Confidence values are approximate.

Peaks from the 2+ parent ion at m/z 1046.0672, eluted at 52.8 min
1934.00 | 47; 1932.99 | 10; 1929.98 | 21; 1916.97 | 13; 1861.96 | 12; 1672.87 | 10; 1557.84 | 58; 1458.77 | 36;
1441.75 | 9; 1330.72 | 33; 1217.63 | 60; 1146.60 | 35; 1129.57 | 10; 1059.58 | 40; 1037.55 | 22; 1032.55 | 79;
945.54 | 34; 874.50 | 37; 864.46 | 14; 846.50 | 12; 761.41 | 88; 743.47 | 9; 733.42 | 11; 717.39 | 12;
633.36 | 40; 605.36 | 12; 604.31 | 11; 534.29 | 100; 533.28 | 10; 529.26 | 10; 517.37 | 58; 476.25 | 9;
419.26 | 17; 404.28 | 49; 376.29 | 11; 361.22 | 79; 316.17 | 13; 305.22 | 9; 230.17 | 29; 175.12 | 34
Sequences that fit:
  [TMTpro]-NDVQIANPAFIQDSVR (0.99)
Matched intensity: 77%
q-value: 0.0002
From protein: Protein mono-ADP-ribosyltransferase PARP4 (Parp4, E9PYK3)
Protein positions: 67-82
Taxon: Mus musculus
Precursor neutral mass: 2090.120 Da
Order taken from the database: P8-A9, S14-V15
Fragment assignments: b2 = 534.29 | b4 = 761.41 | y3 = 361.22 | y9 = 1032.55 | y11 = 1217.63 | y14 = 1557.84 | b7 = 1059.58 | b3 = 633.36 | b5 = 874.50 | y13 = 1458.77 | y10 = 1146.60 | b6 = 945.54 | y1 = 175.12 | y12 = 1330.72 | precursor-17^2 = 1037.55 | b1 = 419.26 | y7 = 864.46 | int PAF = 316.17 | y6 = 717.39 | a3 = 605.36 | a5 = 846.50 | y5 = 604.31 | a4 = 733.42 | y10-17 = 1129.57 | y15 = 1672.87 | whole tag = 305.22 | y13-17 = 1441.75 | y4 = 476.25

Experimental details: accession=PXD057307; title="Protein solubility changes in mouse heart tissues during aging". The sample under study is from Mus musculus. Digestion of the proteins employed trypsin. Mass spectrometer Q Exactive HF, fragmentation HCD.